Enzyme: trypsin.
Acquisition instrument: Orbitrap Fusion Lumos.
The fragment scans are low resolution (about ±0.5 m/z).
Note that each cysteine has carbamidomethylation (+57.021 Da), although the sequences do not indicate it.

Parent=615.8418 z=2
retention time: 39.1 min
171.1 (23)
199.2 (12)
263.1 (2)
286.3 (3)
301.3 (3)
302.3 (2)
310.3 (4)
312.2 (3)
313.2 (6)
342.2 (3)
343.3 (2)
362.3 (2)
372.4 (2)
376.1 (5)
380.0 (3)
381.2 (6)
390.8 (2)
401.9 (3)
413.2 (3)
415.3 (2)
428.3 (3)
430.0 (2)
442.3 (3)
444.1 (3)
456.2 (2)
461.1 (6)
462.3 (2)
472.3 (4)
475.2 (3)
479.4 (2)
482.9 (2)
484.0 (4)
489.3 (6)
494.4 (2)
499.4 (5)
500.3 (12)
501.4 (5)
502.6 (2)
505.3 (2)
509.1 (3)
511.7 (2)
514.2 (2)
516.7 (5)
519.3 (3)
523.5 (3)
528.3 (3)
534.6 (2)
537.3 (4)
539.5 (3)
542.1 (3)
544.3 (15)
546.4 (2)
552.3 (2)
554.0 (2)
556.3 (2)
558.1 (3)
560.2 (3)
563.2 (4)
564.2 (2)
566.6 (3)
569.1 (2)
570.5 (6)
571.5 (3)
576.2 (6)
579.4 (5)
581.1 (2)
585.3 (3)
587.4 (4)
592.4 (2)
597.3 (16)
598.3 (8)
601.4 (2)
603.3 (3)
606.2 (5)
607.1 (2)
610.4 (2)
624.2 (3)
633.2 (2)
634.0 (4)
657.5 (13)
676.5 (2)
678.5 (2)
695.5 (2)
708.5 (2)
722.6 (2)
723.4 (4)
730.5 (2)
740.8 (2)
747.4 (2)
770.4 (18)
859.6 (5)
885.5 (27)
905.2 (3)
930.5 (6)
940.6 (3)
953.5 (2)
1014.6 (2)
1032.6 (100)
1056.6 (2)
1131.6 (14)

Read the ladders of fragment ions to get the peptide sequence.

The precursor is at m/z 615.8418, its charge is 2+, and its neutral mass is 1229.669 Da.

Beginning at water plus a proton (19.018), read the y ions from the C-terminus:
y2 310.3: +291.3 = possibly C(+57.02) + M, or K/Q + Y (order not shown)
y3 381.2: +70.9 = A
y4 544.3: +163.1 = Y
y5 657.5: +113.2 = L/I
y6 770.4: +112.9 = L/I
y7 885.5: +115.1 = D
y8 1032.6: +147.1 = F
y9 1131.6: +99.0 = V
Spacing between the final y ion and MH+: 99.1 = V

With a proton (1.007) as the starting point, the b ladder from the N-terminus reads:
b2 199.2: +198.2 = possibly P + T, or V + V (order not shown)
b4 461.1: +261.9 = possibly D + F, or D + M(+15.99), or M + M, or V + Y (order not shown)

Sequence with mass gaps: VVFDLLYA{291.3}. I and L are not distinguished.

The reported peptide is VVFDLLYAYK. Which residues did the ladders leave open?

291.3: YK, 291.158 by calculation
The peptide's calculated mass is 1229.670 Da.

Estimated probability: 99%
Peak labels: 1032.6 = y8, 885.5 = y7, 171.1 = a2, 770.4 = y6, 544.3 = y4, 1131.6 = y9, 657.5 = y5, 199.2 = b2, 461.1 = b4, 381.2 = y3, 310.3 = y2, 556.3 = b5-18, 1014.6 = y8-18, 462.3 = b4 iso1